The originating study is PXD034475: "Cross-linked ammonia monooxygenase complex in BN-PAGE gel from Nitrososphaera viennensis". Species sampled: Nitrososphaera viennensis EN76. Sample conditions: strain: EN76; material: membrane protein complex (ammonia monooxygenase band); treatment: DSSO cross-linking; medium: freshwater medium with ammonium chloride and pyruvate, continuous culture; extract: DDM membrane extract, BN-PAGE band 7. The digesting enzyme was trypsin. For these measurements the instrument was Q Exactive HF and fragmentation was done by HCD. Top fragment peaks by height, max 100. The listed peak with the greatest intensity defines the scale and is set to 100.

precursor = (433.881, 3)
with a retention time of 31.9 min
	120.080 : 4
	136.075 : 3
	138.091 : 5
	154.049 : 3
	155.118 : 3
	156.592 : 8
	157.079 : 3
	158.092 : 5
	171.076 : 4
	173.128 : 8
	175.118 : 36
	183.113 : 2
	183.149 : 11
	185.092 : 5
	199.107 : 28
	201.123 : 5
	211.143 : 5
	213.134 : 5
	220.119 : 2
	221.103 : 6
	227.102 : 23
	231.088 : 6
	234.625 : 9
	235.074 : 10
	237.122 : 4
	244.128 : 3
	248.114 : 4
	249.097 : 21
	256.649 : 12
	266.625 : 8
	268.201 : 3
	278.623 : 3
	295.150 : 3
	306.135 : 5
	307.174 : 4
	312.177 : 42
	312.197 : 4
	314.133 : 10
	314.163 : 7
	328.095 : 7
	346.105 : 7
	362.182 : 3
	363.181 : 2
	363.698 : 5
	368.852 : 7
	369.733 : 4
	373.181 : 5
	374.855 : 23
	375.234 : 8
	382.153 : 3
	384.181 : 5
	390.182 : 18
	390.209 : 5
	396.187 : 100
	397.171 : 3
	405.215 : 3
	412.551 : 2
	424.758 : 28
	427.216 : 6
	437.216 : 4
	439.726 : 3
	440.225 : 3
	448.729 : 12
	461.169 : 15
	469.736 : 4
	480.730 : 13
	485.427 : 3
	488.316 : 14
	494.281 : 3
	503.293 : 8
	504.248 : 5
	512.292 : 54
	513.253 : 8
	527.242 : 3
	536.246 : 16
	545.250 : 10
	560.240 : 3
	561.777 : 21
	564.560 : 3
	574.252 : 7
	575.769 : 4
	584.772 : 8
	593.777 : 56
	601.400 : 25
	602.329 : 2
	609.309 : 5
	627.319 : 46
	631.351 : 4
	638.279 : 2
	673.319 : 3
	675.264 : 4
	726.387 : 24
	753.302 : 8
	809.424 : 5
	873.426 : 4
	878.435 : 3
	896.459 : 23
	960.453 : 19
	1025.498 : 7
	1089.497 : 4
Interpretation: LPESM[Oxidation]VDSLHR (secure)
Modifications: oxidation on M5 | Calculated monoisotopic mass: 1298.6289 Da | Explained intensity: 68% | Backbone bonds with an ion: 10 of 10 | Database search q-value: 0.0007 | From protein: Putative acyl transferase/acyl hydrolase/lysophospholipase domain containing protein (NVIE_013450, A0A060HQY0) | Measured neutral mass: 1298.621 Da | Order not shown by the fragments: none
Identified fragments:
m/z 175.118: y_1
m/z 312.177: y_2
m/z 156.592: y_2(2+)
m/z 213.134: y_3(2+)
m/z 512.292: y_4
m/z 256.649: y_4(2+)
m/z 627.319: y_5
m/z 314.163: y_5(2+)
m/z 726.387: y_6
m/z 363.698: y_6(2+)
m/z 873.426: y_7
m/z 437.216: y_7(2+)
m/z 960.453: y_8
m/z 480.730: y_8(2+)
m/z 1089.497: y_9
m/z 545.250: y_9(2+)
m/z 593.777: y_10(2+)
m/z 396.187: y_10(3+)
m/z 211.143: b_2
m/z 427.216: b_4
m/z 574.252: b_5
m/z 673.319: b_6
m/z 158.092: y_1-17
m/z 295.150: y_2-17
m/z 494.281: y_4-18
m/z 609.309: y_5-18
m/z 809.424: y_7-64
m/z 405.215: y_7-64(2+)
m/z 896.459: y_8-64
m/z 448.729: y_8-64(2+)
m/z 1025.498: y_9-64
m/z 513.253: y_9-64(2+)
m/z 536.246: y_9-18(2+)
m/z 561.777: y_10-64(2+)
m/z 584.772: y_10-18(2+)
m/z 183.149: a_2
m/z 412.551: prec-64(3+)
m/z 173.128: int SL-28
m/z 183.113: int SL-18
m/z 199.107: int PE-28
m/z 201.123: int SL
m/z 227.102: int PE
m/z 235.074: int SM[Oxidation]
m/z 314.133: int PES
m/z 461.169: int PESM[Oxidation]
m/z 560.240: int PESM[Oxidation]V
m/z 675.264: int PESM[Oxidation]VD